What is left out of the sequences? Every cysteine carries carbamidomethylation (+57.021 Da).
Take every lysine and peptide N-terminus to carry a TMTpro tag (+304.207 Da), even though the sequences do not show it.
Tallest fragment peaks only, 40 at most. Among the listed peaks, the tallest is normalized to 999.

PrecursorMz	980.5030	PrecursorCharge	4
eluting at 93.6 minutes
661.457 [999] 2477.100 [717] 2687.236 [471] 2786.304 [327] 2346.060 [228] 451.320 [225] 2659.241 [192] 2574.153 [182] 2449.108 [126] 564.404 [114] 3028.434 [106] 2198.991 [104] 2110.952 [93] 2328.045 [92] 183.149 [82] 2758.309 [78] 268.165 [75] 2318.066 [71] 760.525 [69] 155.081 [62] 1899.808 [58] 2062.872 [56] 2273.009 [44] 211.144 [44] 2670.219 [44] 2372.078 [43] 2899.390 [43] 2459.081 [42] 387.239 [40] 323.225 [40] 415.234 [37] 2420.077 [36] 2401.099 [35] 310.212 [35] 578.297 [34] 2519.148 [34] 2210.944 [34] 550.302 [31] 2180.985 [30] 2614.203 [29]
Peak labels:
y1+: 451.320
y2+: 564.404
y3+: 661.457
y4+: 760.525
b17+: 2198.991
b18+: 2346.060
b19+: 2477.100
b20+: 2574.153
b21+: 2687.236
b22+: 2786.304
b23+: 2899.390
b24+: 3028.434
b17-H2O+: 2180.985
b18-H2O+: 2328.045
b19-H2O+: 2459.081
b21-NH3+: 2670.219
a18+: 2318.066
a19+: 2449.108
a21+: 2659.241
a22+: 2758.309
int(PI-CO): 183.149
int(PI): 211.144
int(PIV): 310.212
Best match: PGLFYGQCSEICGSNHSFMPIVLEMVPLK
Confidence in the match: 0.90
Modifications: only the fixed ones
Calculated monoisotopic mass: 3917.9838 Da
Error: -0.2 ppm
Explained intensity: 85%
Bonds covered: 12 of 28
Species: Rattus norvegicus

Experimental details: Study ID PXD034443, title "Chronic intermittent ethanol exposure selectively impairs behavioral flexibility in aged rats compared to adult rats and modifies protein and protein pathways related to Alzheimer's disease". Sample source (organism): Rattus norvegicus. The sample: material: hippocampus; time: young adult (8 weeks old at start); tmt mix: ethanol gavage and water gavage rats; fraction: 17. Protease for the digest: trypsin. The instrument was Q Exactive HF.